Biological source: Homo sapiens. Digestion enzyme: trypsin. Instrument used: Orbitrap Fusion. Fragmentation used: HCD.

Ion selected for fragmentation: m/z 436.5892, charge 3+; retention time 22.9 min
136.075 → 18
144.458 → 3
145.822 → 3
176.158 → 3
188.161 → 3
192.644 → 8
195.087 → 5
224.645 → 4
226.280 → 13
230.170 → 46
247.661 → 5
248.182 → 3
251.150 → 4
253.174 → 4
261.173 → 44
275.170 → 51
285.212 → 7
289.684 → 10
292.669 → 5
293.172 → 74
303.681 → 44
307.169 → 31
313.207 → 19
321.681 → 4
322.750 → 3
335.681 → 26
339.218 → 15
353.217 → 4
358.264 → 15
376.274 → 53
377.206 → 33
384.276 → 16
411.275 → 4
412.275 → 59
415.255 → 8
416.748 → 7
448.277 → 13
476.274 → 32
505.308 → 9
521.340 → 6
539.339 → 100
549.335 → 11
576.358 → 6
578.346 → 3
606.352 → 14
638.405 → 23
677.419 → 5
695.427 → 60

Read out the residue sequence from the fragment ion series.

The uncharged mass of the precursor at m/z 436.5892 (3+) is 1306.746 Da.

With water plus a proton (19.018) as the starting point, the y ladder from the C-terminus reads:
y1 376.274: +357.256 = K(+229.16)
y2 539.339: +163.065 = Y
y3 638.405: +99.066 = V
y4 695.427: +57.022 = G
How far from the last y ion to MH+? 612.33 = an open gap

From the N-terminus, the b series, with one proton (1.007) as its origin:
b1 377.206: +376.199 = M(+15.99) with the terminal +229.16
b2 476.274: +99.068 = V

Joining the ladders at b 476.274 and y 695.427: 137.06 = H

The match is the peptide [+229.1629]-M[+15.9949]VHGVYK[+229.1629]. Its calculated mass is 1306.747 Da.

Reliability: near certain, 99%
Peak identities:
376.274 → y1
539.339 → y2
638.405 → y3
695.427 → y4
416.748 → y5 2+
377.206 → b1
476.274 → b2
307.169 → b3 2+
335.681 → b4 2+
358.264 → y1-H2O
677.419 → y4-H2O
412.275 → b2-CH4SO
549.335 → b3-CH4SO
606.352 → b4-CH4SO
448.277 → a2
415.255 → prec-CH4SO 3+
195.087 → internal-HG
136.075 → Y immonium
230.170 → cleaved tag